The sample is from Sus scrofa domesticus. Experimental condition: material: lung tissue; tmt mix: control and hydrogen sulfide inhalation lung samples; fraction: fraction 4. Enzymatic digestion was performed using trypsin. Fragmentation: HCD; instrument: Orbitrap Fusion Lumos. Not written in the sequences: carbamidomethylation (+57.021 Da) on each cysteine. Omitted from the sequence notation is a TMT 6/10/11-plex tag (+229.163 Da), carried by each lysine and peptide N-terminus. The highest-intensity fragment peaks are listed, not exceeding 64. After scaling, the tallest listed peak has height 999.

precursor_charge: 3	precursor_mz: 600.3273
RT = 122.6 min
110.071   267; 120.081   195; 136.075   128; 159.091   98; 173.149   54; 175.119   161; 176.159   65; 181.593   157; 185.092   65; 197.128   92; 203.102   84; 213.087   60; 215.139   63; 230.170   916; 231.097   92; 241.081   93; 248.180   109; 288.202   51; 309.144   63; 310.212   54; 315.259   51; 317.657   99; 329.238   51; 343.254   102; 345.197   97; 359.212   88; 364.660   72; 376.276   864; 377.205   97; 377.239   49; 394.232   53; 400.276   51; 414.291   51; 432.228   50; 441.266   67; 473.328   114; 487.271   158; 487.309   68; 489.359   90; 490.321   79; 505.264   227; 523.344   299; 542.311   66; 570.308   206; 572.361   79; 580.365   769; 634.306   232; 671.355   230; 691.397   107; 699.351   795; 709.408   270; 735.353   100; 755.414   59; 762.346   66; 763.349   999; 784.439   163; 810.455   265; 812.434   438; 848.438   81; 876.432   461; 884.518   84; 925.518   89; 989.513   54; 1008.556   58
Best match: M[+15.9949]QEELLTEGFK, very strong, 99%
Theoretical neutral mass: 1797.9588 Da | Share of listed intensity explained: 69% | Backbone bonds with an ion: 10 of 10 | Taxon: Sus scrofa | Residues whose order the peaks leave open: none
Marked peaks:
376.276	y1
523.344	y2
580.365	y3
709.408	y4
810.455	y5
377.205	b1
505.264	b2
634.306	b3
763.349	b4
876.432	b5
989.513	b6
691.397	y4-H2O
441.266	b2-CH4SO
570.308	b3-CH4SO
699.351	b4-CH4SO
812.434	b5-CH4SO
925.518	b6-CH4SO
735.353	a4
848.438	a5
197.128	internal-LT-H2O
203.102	internal-TE-CO
213.087	internal-TE-H2O
215.139	internal-LT
231.097	internal-TE
120.081	immonium F
230.170	intact tag